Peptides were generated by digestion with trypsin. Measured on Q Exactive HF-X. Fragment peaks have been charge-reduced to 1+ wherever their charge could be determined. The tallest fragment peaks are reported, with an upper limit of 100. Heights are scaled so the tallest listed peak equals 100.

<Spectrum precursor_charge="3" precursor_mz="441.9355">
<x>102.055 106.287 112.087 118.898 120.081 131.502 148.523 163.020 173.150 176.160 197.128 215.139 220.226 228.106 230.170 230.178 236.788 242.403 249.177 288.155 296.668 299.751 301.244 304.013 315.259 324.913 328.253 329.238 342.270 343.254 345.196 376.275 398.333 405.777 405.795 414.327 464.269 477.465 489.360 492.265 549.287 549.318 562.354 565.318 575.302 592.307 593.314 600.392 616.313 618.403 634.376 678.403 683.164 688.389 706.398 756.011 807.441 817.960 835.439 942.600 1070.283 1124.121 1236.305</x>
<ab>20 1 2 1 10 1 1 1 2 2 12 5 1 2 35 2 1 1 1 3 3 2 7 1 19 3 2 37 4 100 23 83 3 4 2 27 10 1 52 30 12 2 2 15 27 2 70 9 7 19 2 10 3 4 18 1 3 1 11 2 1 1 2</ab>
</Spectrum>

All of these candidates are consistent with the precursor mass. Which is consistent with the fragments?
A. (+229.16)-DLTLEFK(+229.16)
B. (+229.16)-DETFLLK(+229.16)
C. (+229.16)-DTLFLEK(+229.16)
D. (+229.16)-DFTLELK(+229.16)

D, sequence (+229.16)-DFTLELK(+229.16).

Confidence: secure
Peak annotations:
376.275 → y1
489.360 → y2
618.403 → y3
345.196 → b1
492.265 → b2
593.314 → b3
706.398 → b4
835.439 → b5
600.392 → y3-H2O
575.302 → b3-H2O
688.389 → b4-H2O
464.269 → a2
565.318 → a3
678.403 → a4
807.441 → a5
197.128 → internal-TL-H2O
215.139 → internal-TL
102.055 → Imm-E
120.081 → Imm-F
230.170 → tag ion